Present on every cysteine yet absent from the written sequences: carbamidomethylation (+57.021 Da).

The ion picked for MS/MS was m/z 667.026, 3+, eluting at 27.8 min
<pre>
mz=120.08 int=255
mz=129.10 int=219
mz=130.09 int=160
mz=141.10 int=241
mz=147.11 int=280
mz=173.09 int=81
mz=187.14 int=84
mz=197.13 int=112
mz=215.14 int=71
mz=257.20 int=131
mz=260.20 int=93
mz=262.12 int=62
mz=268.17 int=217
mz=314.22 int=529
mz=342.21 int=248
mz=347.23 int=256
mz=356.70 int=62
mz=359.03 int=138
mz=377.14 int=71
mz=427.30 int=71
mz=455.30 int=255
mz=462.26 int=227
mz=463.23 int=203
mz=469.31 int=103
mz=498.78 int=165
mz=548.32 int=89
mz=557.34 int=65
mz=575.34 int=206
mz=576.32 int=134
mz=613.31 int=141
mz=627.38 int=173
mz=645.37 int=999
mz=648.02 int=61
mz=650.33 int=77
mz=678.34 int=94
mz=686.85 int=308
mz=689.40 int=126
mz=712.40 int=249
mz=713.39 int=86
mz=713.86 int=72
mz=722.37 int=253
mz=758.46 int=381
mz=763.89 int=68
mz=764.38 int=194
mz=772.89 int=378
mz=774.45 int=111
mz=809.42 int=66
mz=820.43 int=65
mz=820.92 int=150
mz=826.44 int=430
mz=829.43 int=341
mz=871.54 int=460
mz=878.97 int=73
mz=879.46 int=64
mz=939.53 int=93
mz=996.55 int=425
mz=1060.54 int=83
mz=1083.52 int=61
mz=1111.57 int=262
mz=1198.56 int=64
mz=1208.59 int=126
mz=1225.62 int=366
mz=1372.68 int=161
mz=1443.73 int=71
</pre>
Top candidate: K(+114.04)VITAFNDGLNHLDSLK
Match confidence: near certain, 99%
Formula: C88H143N25O28 | Intensity explained: 69% | Backbone bonds with an ion: 16 of 16 | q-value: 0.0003 | Observed mass: 1998.056 Da
Matched peaks: 147.11 y1, 260.20 y2, 347.23 y3, 462.26 y4, 575.34 y5, 712.40 y6, 356.70 y6^2+, 826.44 y7, 939.53 y8, 996.55 y9, 498.78 y9^2+, 1111.57 y10, 1225.62 y11, 613.31 y11^2+, 1372.68 y12, 686.85 y12^2+, 1443.73 y13, 722.37 y13^2+, 772.89 y14^2+, 829.43 y15^2+, 878.97 y16^2+, 342.21 b2, 455.30 b3, 627.38 b5, 774.45 b6, 1060.54 b9, 129.10 y1-H2O, 130.09 y1-NH3, 809.42 y7-NH3, 1208.59 y11-NH3, 678.34 y12-NH3^2+, 713.86 y13-NH3^2+, 763.89 y14-H2O^2+, 764.38 y14-NH3^2+, 820.43 y15-H2O^2+, 820.92 y15-NH3^2+, 314.22 a2, 427.30 a3, 173.09 int TA, 187.14 int IT-CO, 197.13 int IT-H2O, 215.14 int IT, 262.12 int FN, 377.14 int FND, 120.08 immonium F

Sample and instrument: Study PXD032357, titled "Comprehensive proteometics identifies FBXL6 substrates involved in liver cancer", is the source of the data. Sample organism: Mus musculus. Experimental condition: material: liver tissue; health: hepatocellular carcinoma. The protein sample was treated with trypsin for digestion. Fragmentation: HCD; instrument: Orbitrap Fusion.